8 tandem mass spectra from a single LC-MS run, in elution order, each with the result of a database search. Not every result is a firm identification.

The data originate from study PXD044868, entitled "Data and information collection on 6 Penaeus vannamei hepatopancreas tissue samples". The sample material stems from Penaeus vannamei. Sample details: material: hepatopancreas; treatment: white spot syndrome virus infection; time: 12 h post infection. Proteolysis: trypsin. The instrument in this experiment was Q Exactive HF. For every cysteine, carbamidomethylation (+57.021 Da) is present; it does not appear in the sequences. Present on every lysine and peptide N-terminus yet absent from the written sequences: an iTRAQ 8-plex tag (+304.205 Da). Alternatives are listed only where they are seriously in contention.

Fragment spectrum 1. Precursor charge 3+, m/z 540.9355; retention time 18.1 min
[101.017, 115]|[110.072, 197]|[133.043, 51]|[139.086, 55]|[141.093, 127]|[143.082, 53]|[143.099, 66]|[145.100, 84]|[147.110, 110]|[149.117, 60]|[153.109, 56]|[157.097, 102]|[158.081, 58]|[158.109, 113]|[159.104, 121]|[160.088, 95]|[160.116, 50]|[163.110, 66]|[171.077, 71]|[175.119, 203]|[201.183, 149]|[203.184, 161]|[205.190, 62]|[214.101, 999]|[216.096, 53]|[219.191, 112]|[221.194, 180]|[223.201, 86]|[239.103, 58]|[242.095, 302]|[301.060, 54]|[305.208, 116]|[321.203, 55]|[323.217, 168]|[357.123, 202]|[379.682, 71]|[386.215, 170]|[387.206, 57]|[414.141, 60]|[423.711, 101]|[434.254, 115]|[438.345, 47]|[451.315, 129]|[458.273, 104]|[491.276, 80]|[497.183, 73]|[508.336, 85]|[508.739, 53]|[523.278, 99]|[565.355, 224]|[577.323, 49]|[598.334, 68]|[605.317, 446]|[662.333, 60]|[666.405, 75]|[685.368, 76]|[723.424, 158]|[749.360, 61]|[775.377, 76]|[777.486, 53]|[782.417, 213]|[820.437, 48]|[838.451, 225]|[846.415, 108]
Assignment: EGNP[+15.9949]GPSGM[+15.9949]P[+15.9949]GLR
Probability correct: 60%
Close rivals: EGNP[+15.9949]GP[+15.9949]SGMP[+15.9949]GLR (prob. 10%)
Localization is not certain.
Marked peaks (top candidate):
[101.017, 115] = none|[110.072, 197] = none|[133.043, 51] = none|[139.086, 55] = none|[141.093, 127] = none|[143.082, 53] = none|[143.099, 66] = none|[145.100, 84] = none|[147.110, 110] = none|[149.117, 60] = none|[153.109, 56] = none|[157.097, 102] = none|[158.081, 58] = none|[158.109, 113] = none|[159.104, 121] = none|[160.088, 95] = none|[160.116, 50] = none|[163.110, 66] = none|[171.077, 71] = none|[175.119, 203] = y1|[201.183, 149] = none|[203.184, 161] = none|[205.190, 62] = none|[214.101, 999] = none|[216.096, 53] = none|[219.191, 112] = none|[221.194, 180] = none|[223.201, 86] = none|[239.103, 58] = none|[242.095, 302] = none|[301.060, 54] = none|[305.208, 116] = none|[321.203, 55] = none|[323.217, 168] = none|[357.123, 202] = none|[379.682, 71] = none|[386.215, 170] = none|[387.206, 57] = none|[414.141, 60] = none|[423.711, 101] = y8²⁺|[434.254, 115] = b1|[438.345, 47] = none|[451.315, 129] = none|[458.273, 104] = y4|[491.276, 80] = b2|[497.183, 73] = none|[508.336, 85] = none|[508.739, 53] = y10²⁺|[523.278, 99] = none|[565.355, 224] = none|[577.323, 49] = a3|[598.334, 68] = y6-CH4SO|[605.317, 446] = b3|[662.333, 60] = y6|[666.405, 75] = none|[685.368, 76] = none|[723.424, 158] = none|[749.360, 61] = y7|[775.377, 76] = b5|[777.486, 53] = none|[782.417, 213] = y8-CH4SO|[820.437, 48] = none|[838.451, 225] = none|[846.415, 108] = y8

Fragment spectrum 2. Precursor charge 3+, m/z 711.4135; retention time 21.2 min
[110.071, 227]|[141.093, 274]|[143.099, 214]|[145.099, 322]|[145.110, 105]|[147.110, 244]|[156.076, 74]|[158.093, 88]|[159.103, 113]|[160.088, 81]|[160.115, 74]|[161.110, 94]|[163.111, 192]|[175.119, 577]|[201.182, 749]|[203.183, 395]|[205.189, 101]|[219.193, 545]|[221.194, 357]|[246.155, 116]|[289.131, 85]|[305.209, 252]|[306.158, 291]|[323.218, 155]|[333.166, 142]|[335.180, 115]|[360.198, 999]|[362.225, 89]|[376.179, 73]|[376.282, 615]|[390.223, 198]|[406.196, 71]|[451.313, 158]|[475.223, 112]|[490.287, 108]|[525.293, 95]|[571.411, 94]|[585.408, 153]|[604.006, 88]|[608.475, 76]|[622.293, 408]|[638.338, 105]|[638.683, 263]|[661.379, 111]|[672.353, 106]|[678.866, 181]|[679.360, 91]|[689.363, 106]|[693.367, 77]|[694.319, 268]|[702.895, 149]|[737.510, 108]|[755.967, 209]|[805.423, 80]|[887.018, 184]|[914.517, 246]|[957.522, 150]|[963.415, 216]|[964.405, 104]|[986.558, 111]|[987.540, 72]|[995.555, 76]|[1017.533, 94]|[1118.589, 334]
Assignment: KKPEDFN[+0.9840]GQR
Probability correct: 99%
Modified residues: deamidation on N7
Bond coverage: 6 of 9
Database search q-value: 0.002
Stretches of unproven order: P3-D5, G8-Q9
Marked peaks:
[110.071, 227] = none|[141.093, 274] = none|[143.099, 214] = none|[145.099, 322] = none|[145.110, 105] = none|[147.110, 244] = none|[156.076, 74] = none|[158.093, 88] = y1-NH3|[159.103, 113] = none|[160.088, 81] = none|[160.115, 74] = none|[161.110, 94] = none|[163.111, 192] = none|[175.119, 577] = y1|[201.182, 749] = none|[203.183, 395] = none|[205.189, 101] = none|[219.193, 545] = none|[221.194, 357] = none|[246.155, 116] = none|[289.131, 85] = none|[305.209, 252] = none|[306.158, 291] = none|[323.218, 155] = none|[333.166, 142] = none|[335.180, 115] = none|[360.198, 999] = y3|[362.225, 89] = none|[376.179, 73] = none|[376.282, 615] = none|[390.223, 198] = none|[406.196, 71] = none|[451.313, 158] = none|[475.223, 112] = y4|[490.287, 108] = none|[525.293, 95] = none|[571.411, 94] = none|[585.408, 153] = b2²⁺|[604.006, 88] = none|[608.475, 76] = none|[622.293, 408] = y5|[638.338, 105] = none|[638.683, 263] = none|[661.379, 111] = none|[672.353, 106] = none|[678.866, 181] = none|[679.360, 91] = none|[689.363, 106] = y9-H2O²⁺|[693.367, 77] = none|[694.319, 268] = none|[702.895, 149] = none|[737.510, 108] = b1|[755.967, 209] = b5²⁺|[805.423, 80] = none|[887.018, 184] = b7²⁺|[914.517, 246] = none|[957.522, 150] = none|[963.415, 216] = y8|[964.405, 104] = none|[986.558, 111] = none|[987.540, 72] = none|[995.555, 76] = none|[1017.533, 94] = none|[1118.589, 334] = none

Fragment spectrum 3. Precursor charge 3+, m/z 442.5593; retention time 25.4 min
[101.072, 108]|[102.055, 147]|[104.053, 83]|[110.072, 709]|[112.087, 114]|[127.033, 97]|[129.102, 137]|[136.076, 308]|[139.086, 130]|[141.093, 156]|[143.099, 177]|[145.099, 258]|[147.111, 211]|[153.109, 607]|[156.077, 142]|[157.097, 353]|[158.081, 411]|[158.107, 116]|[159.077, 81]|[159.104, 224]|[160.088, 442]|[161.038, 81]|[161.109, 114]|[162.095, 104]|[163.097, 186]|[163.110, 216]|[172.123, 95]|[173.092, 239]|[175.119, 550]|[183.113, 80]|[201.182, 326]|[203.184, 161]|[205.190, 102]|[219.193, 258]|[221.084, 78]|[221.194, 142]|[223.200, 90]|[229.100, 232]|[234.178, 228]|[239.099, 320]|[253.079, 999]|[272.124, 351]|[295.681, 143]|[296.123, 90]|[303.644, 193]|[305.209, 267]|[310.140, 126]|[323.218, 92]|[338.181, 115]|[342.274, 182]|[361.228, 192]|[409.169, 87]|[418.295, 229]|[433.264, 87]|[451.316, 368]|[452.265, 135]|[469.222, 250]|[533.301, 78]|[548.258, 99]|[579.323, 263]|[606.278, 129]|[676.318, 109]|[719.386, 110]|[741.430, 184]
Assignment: LEGDHMYR at M+1
Probability correct: 70%
Marked peaks:
[101.072, 108] = none|[102.055, 147] = E immonium|[104.053, 83] = M immonium|[110.072, 709] = H immonium|[112.087, 114] = R-NH3 immonium|[127.033, 97] = none|[129.102, 137] = none|[136.076, 308] = Y immonium|[139.086, 130] = none|[141.093, 156] = none|[143.099, 177] = none|[145.099, 258] = none|[147.111, 211] = none|[153.109, 607] = none|[156.077, 142] = none|[157.097, 353] = none|[158.081, 411] = none|[158.107, 116] = none|[159.077, 81] = none|[159.104, 224] = none|[160.088, 442] = none|[161.038, 81] = none|[161.109, 114] = none|[162.095, 104] = none|[163.097, 186] = none|[163.110, 216] = none|[172.123, 95] = none|[173.092, 239] = none|[175.119, 550] = y1|[183.113, 80] = none|[201.182, 326] = none|[203.184, 161] = none|[205.190, 102] = none|[219.193, 258] = none|[221.084, 78] = none|[221.194, 142] = none|[223.200, 90] = none|[229.100, 232] = none|[234.178, 228] = none|[239.099, 320] = none|[253.079, 999] = none|[272.124, 351] = none|[295.681, 143] = none|[296.123, 90] = none|[303.644, 193] = y4²⁺|[305.209, 267] = intact tag|[310.140, 126] = none|[323.218, 92] = none|[338.181, 115] = y2|[342.274, 182] = none|[361.228, 192] = none|[409.169, 87] = none|[418.295, 229] = b1|[433.264, 87] = none|[451.316, 368] = none|[452.265, 135] = none|[469.222, 250] = y3|[533.301, 78] = none|[548.258, 99] = none|[579.323, 263] = none|[606.278, 129] = y4|[676.318, 109] = none|[719.386, 110] = b4|[741.430, 184] = none

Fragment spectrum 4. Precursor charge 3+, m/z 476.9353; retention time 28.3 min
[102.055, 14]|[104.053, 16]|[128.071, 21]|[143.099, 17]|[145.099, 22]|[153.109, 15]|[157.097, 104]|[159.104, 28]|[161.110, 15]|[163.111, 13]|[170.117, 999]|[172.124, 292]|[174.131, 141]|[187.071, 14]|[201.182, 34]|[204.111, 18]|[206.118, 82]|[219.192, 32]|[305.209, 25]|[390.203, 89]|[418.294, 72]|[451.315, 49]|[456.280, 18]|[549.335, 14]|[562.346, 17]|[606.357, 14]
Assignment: LMGEDQK
Probability correct: 65%
Marked peaks:
[102.055, 14] = E immonium|[104.053, 16] = M immonium|[128.071, 21] = none|[143.099, 17] = none|[145.099, 22] = none|[153.109, 15] = none|[157.097, 104] = none|[159.104, 28] = none|[161.110, 15] = none|[163.111, 13] = none|[170.117, 999] = none|[172.124, 292] = none|[174.131, 141] = none|[187.071, 14] = none|[201.182, 34] = none|[204.111, 18] = none|[206.118, 82] = none|[219.192, 32] = none|[305.209, 25] = none|[390.203, 89] = none|[418.294, 72] = b1|[451.315, 49] = y1|[456.280, 18] = none|[549.335, 14] = b2|[562.346, 17] = y2-NH3|[606.357, 14] = b3

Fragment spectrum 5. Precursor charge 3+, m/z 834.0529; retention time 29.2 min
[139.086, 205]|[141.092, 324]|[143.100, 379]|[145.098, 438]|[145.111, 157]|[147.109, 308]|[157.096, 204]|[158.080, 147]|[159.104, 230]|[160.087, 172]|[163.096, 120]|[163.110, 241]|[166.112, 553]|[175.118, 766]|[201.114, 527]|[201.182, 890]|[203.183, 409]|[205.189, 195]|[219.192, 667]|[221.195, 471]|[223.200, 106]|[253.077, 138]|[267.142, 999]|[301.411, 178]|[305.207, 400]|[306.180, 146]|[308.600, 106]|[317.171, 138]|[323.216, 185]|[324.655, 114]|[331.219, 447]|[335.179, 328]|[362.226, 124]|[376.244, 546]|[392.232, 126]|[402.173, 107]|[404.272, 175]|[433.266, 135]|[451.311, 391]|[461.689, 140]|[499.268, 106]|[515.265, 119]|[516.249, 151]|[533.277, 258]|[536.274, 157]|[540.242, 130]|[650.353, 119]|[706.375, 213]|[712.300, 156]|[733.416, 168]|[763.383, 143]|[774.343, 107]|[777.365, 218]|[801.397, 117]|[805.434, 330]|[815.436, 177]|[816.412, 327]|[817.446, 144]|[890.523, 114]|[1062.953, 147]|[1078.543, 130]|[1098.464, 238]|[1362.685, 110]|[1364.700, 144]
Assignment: ACLGVSGEGLSNENCN[+0.9840]SDRR
Probability correct: 90%
Modified residues: deamidation on N16
Bond coverage: 10 of 19
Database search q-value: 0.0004
Source protein: C-type lectin domain-containing protein (C7M84_006993, A0A3R7P3L1)
Stretches of unproven order: L3-G4, S6-E8, G9-E13, N14-C15, S17-D18
Marked peaks:
[139.086, 205] = none|[141.092, 324] = none|[143.100, 379] = none|[145.098, 438] = none|[145.111, 157] = none|[147.109, 308] = none|[157.096, 204] = none|[158.080, 147] = none|[159.104, 230] = none|[160.087, 172] = none|[163.096, 120] = none|[163.110, 241] = none|[166.112, 553] = y2²⁺|[175.118, 766] = y1|[201.114, 527] = none|[201.182, 890] = none|[203.183, 409] = none|[205.189, 195] = none|[219.192, 667] = none|[221.195, 471] = none|[223.200, 106] = none|[253.077, 138] = none|[267.142, 999] = y4²⁺|[301.411, 178] = none|[305.207, 400] = none|[306.180, 146] = none|[308.600, 106] = none|[317.171, 138] = none|[323.216, 185] = none|[324.655, 114] = y5²⁺|[331.219, 447] = y2|[335.179, 328] = none|[362.226, 124] = none|[376.244, 546] = b1|[392.232, 126] = none|[402.173, 107] = none|[404.272, 175] = none|[433.266, 135] = none|[451.311, 391] = none|[461.689, 140] = y7²⁺|[499.268, 106] = none|[515.265, 119] = y4-H2O|[516.249, 151] = y4-NH3|[533.277, 258] = y4|[536.274, 157] = b2|[540.242, 130] = none|[650.353, 119] = none|[706.375, 213] = b4|[712.300, 156] = none|[733.416, 168] = none|[763.383, 143] = none|[774.343, 107] = none|[777.365, 218] = none|[801.397, 117] = none|[805.434, 330] = b5|[815.436, 177] = none|[816.412, 327] = none|[817.446, 144] = none|[890.523, 114] = none|[1062.953, 147] = y19²⁺|[1078.543, 130] = b8|[1098.464, 238] = none|[1362.685, 110] = none|[1364.700, 144] = none

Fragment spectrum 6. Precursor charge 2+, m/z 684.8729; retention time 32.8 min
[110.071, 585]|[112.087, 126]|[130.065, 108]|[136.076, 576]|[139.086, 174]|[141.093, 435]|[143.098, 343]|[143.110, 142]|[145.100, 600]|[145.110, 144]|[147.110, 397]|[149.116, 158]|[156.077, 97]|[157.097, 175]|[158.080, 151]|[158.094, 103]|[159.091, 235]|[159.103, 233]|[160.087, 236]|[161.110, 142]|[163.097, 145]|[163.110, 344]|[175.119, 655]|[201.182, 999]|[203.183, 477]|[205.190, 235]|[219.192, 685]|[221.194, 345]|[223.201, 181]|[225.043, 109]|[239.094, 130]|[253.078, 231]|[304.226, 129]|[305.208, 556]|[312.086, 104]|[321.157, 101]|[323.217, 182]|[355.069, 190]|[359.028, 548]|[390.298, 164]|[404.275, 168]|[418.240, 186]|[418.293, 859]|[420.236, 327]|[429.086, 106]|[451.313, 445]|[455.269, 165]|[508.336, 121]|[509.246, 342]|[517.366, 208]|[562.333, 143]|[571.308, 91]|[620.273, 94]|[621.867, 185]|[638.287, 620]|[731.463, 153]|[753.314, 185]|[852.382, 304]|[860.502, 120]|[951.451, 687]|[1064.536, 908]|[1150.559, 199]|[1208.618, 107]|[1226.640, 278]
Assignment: IVVDEYGNR
Probability correct: 99%
Modified residues: only the fixed ones
Bond coverage: 6 of 8
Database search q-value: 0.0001
Source protein: Dipeptidyl peptidase 1 (B8XGG3)
Cleavage: one end was not made by the enzyme
Stretches of unproven order: Y6-N8
Marked peaks:
[110.071, 585] = none|[112.087, 126] = R-NH3 immonium|[130.065, 108] = none|[136.076, 576] = Y immonium|[139.086, 174] = none|[141.093, 435] = none|[143.098, 343] = none|[143.110, 142] = none|[145.100, 600] = none|[145.110, 144] = none|[147.110, 397] = none|[149.116, 158] = none|[156.077, 97] = none|[157.097, 175] = none|[158.080, 151] = none|[158.094, 103] = y1-NH3|[159.091, 235] = none|[159.103, 233] = none|[160.087, 236] = none|[161.110, 142] = none|[163.097, 145] = none|[163.110, 344] = none|[175.119, 655] = y1|[201.182, 999] = none|[203.183, 477] = none|[205.190, 235] = none|[219.192, 685] = none|[221.194, 345] = none|[223.201, 181] = none|[225.043, 109] = none|[239.094, 130] = none|[253.078, 231] = none|[304.226, 129] = none|[305.208, 556] = none|[312.086, 104] = none|[321.157, 101] = none|[323.217, 182] = none|[355.069, 190] = none|[359.028, 548] = none|[390.298, 164] = a1|[404.275, 168] = none|[418.240, 186] = none|[418.293, 859] = b1|[420.236, 327] = none|[429.086, 106] = none|[451.313, 445] = none|[455.269, 165] = none|[508.336, 121] = none|[509.246, 342] = y4|[517.366, 208] = b2|[562.333, 143] = none|[571.308, 91] = none|[620.273, 94] = y5-H2O|[621.867, 185] = none|[638.287, 620] = y5|[731.463, 153] = b4|[753.314, 185] = y6|[852.382, 304] = y7|[860.502, 120] = b5|[951.451, 687] = y8|[1064.536, 908] = none|[1150.559, 199] = none|[1208.618, 107] = none|[1226.640, 278] = none

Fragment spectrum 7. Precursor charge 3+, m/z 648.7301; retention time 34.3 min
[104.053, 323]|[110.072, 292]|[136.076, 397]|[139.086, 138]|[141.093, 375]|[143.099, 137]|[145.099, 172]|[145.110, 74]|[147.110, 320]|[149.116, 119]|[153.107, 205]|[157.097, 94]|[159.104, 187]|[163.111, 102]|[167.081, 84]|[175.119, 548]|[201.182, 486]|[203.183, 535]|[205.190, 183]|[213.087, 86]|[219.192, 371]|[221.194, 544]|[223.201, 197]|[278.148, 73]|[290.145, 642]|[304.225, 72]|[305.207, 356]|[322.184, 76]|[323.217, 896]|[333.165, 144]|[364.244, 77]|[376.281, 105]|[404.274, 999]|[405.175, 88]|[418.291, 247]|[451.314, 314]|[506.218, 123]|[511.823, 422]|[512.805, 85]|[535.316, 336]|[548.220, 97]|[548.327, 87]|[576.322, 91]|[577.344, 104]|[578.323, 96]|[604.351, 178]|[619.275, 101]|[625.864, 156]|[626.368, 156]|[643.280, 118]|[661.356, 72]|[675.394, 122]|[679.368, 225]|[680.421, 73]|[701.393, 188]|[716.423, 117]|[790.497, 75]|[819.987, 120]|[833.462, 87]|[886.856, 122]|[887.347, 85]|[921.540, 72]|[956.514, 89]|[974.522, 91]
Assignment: GKIDMPEIK at M+1
Probability correct: 35%
Marked peaks:
[104.053, 323] = M immonium|[110.072, 292] = none|[136.076, 397] = none|[139.086, 138] = none|[141.093, 375] = none|[143.099, 137] = none|[145.099, 172] = none|[145.110, 74] = none|[147.110, 320] = none|[149.116, 119] = none|[153.107, 205] = none|[157.097, 94] = none|[159.104, 187] = none|[163.111, 102] = none|[167.081, 84] = none|[175.119, 548] = none|[201.182, 486] = none|[203.183, 535] = none|[205.190, 183] = none|[213.087, 86] = none|[219.192, 371] = none|[221.194, 544] = none|[223.201, 197] = none|[278.148, 73] = none|[290.145, 642] = none|[304.225, 72] = none|[305.207, 356] = none|[322.184, 76] = none|[323.217, 896] = none|[333.165, 144] = none|[364.244, 77] = none|[376.281, 105] = none|[404.274, 999] = none|[405.175, 88] = none|[418.291, 247] = none|[451.314, 314] = y1|[506.218, 123] = none|[511.823, 422] = b4²⁺|[512.805, 85] = none|[535.316, 336] = none|[548.220, 97] = none|[548.327, 87] = none|[576.322, 91] = none|[577.344, 104] = b5²⁺|[578.323, 96] = none|[604.351, 178] = none|[619.275, 101] = none|[625.864, 156] = b6²⁺|[626.368, 156] = b6²⁺ isotope|[643.280, 118] = none|[661.356, 72] = none|[675.394, 122] = none|[679.368, 225] = none|[680.421, 73] = none|[701.393, 188] = none|[716.423, 117] = none|[790.497, 75] = y4|[819.987, 120] = none|[833.462, 87] = none|[886.856, 122] = none|[887.347, 85] = none|[921.540, 72] = y5|[956.514, 89] = none|[974.522, 91] = none

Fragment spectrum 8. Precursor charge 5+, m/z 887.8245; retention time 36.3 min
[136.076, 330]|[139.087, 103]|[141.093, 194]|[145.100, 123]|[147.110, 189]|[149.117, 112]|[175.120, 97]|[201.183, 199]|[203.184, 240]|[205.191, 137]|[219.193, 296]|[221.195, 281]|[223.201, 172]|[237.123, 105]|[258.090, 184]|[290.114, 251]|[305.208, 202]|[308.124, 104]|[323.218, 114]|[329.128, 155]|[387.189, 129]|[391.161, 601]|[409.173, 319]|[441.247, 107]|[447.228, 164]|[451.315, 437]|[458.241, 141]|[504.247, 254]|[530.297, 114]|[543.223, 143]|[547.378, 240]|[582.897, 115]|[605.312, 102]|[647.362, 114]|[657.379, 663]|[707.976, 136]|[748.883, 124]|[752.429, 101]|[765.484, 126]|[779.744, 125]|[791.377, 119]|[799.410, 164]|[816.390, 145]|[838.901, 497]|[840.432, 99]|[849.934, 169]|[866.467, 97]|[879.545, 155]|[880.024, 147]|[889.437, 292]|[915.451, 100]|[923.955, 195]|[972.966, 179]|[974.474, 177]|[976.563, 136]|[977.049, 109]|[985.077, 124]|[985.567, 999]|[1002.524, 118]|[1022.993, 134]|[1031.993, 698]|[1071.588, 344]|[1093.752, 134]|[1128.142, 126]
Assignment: GGIDAGQRPGCTSDVATDPCAVDMTTSSLGATNHYDK at M+1
Probability correct: 90%
Modified residues: only the fixed ones
Bond coverage: 14 of 36
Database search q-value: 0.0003
Stretches of unproven order: G1-D4, A5-R8, P9-D14, V15-A16, P19-V22, S27-L29, G30-N33, H34-D36
Marked peaks:
[136.076, 330] = Y immonium|[139.087, 103] = none|[141.093, 194] = none|[145.100, 123] = none|[147.110, 189] = none|[149.117, 112] = none|[175.120, 97] = none|[201.183, 199] = none|[203.184, 240] = none|[205.191, 137] = none|[219.193, 296] = none|[221.195, 281] = none|[223.201, 172] = none|[237.123, 105] = none|[258.090, 184] = none|[290.114, 251] = none|[305.208, 202] = none|[308.124, 104] = none|[323.218, 114] = none|[329.128, 155] = int PCA|[387.189, 129] = int DVAT|[391.161, 601] = none|[409.173, 319] = none|[441.247, 107] = none|[447.228, 164] = none|[451.315, 437] = y1|[458.241, 141] = none|[504.247, 254] = none|[530.297, 114] = b8²⁺|[543.223, 143] = int PCAVD|[547.378, 240] = none|[582.897, 115] = none|[605.312, 102] = y8²⁺|[647.362, 114] = b4|[657.379, 663] = none|[707.976, 136] = none|[748.883, 124] = y11²⁺|[752.429, 101] = none|[765.484, 126] = none|[779.744, 125] = none|[791.377, 119] = y19³⁺|[799.410, 164] = y12²⁺|[816.390, 145] = none|[838.901, 497] = b14²⁺|[840.432, 99] = none|[849.934, 169] = y13²⁺|[866.467, 97] = y4|[879.545, 155] = none|[880.024, 147] = none|[889.437, 292] = none|[915.451, 100] = y14²⁺|[923.955, 195] = b16²⁺|[972.966, 179] = y15²⁺|[974.474, 177] = b17²⁺|[976.563, 136] = none|[977.049, 109] = none|[985.077, 124] = none|[985.567, 999] = none|[1002.524, 118] = none|[1022.993, 134] = b18-H2O²⁺|[1031.993, 698] = b18²⁺|[1071.588, 344] = none|[1093.752, 134] = none|[1128.142, 126] = none